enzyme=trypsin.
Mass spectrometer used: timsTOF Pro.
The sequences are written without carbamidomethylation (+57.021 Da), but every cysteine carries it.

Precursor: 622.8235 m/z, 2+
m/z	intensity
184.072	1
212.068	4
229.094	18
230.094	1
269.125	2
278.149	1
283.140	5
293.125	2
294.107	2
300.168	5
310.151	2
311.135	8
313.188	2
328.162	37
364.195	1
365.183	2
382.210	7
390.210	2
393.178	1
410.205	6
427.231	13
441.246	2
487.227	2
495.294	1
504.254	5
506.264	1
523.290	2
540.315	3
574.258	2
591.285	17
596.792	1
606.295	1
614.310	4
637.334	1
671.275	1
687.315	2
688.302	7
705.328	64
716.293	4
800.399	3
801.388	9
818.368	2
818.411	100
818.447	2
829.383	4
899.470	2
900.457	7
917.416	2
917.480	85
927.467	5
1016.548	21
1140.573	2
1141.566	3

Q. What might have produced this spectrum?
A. NNVVINSNTNR (99%)

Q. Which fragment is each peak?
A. 390.210 [y3] | 504.254 [y4] | 591.285 [y5] | 705.328 [y6] | 818.411 [y7] | 917.480 [y8] | 1016.548 [y9] | 229.094 [b2] | 328.162 [b3] | 427.231 [b4] | 540.315 [b5] | 487.227 [y4-NH3] | 574.258 [y5-NH3] | 687.315 [y6-H2O] | 688.302 [y6-NH3] | 800.399 [y7-H2O] | 801.388 [y7-NH3] | 899.470 [y8-H2O] | 900.457 [y8-NH3] | 212.068 [b2-NH3] | 310.151 [b3-H2O] | 311.135 [b3-NH3] | 410.205 [b4-NH3] | 523.290 [b5-NH3] | 637.334 [b6-NH3] | 300.168 [a3] | 614.310 [precursor-NH3++] | 313.188 [int(NVV)]

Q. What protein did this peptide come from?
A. Endoplasmic reticulum chaperone BIP (XAT740_LOCUS7662, A0A813Z6B2, Adineta ricciae), residues 524 to 534 (other genes whose proteins hold it: 6).

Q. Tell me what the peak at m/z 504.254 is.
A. The peak at m/z 504.254 belongs to y4, i.e. the last 4 residues (NTNR), charge 1+.